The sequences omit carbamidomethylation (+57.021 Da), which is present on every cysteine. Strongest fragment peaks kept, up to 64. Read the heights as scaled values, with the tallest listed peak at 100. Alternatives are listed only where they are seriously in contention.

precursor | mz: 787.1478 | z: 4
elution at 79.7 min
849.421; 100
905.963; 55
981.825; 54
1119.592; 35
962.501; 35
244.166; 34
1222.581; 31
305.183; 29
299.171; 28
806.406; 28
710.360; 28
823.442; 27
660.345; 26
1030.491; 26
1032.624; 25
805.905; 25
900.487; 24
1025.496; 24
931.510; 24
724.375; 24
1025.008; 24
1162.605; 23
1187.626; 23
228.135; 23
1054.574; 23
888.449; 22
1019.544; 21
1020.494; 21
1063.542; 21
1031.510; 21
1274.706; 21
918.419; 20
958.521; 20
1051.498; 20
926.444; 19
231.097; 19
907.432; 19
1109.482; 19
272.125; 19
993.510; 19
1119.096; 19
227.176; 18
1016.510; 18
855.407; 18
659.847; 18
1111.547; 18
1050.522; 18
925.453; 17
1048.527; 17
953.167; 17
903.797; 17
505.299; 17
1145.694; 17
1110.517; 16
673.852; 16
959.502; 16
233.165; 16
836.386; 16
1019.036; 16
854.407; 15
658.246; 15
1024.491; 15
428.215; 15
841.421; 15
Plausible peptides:
* TTSFYTAHEALLLSYEQALTREDSLTGK (prob. 0.99)
PTMs: none; Calculated monoisotopic mass: 3144.5615 Da; Precursor mass error: +0.2 ppm; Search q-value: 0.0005; Taxon: Ectocarpus siliculosus; Neutral mass: 3144.562 Da
Annotation:
849.421; 100 = y15²⁺
905.963; 55 = y16²⁺
981.825; 54 = y26³⁺
1119.592; 35 = y10
962.501; 35 = y17²⁺
244.166; 34 = none
1222.581; 31 = b11
305.183; 29 = y3
299.171; 28 = none
806.406; 28 = y14²⁺ M+1
710.360; 28 = none
823.442; 27 = none
660.345; 26 = y12²⁺ M+1
1030.491; 26 = none
1032.624; 25 = none
805.905; 25 = y14²⁺
900.487; 24 = none
1025.496; 24 = none
931.510; 24 = none
724.375; 24 = y13²⁺
1025.008; 24 = none
1162.605; 23 = none
1187.626; 23 = y21²⁺
228.135; 23 = none
1054.574; 23 = y19²⁺
888.449; 22 = y8-NH3
1019.544; 21 = y18²⁺ M+1
1020.494; 21 = none
1063.542; 21 = none
1031.510; 21 = none
1274.706; 21 = none
918.419; 20 = none
958.521; 20 = none
1051.498; 20 = none
926.444; 19 = none
231.097; 19 = none
907.432; 19 = none
1109.482; 19 = b10
272.125; 19 = b3-H2O
993.510; 19 = none
1119.096; 19 = y20²⁺
227.176; 18 = none
1016.510; 18 = none
855.407; 18 = none
659.847; 18 = y12²⁺
1111.547; 18 = none
1050.522; 18 = none
925.453; 17 = none
1048.527; 17 = none
953.167; 17 = none
903.797; 17 = y24³⁺
505.299; 17 = y5
1145.694; 17 = none
1110.517; 16 = none
673.852; 16 = none
959.502; 16 = none
233.165; 16 = none
836.386; 16 = none
1019.036; 16 = y18²⁺
854.407; 15 = none
658.246; 15 = none
1024.491; 15 = none
428.215; 15 = none
841.421; 15 = none

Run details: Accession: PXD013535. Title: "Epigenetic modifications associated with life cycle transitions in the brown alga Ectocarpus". Species of origin: Ectocarpus siliculosus. Conditions of this sample: strain: Ec32; material: histones from isolated nuclei; extract: acid-extracted histones, SDS-PAGE gel band, protease digest. Enzyme: trypsin. How were the spectra acquired? On Q Exactive HF-X, using HCD.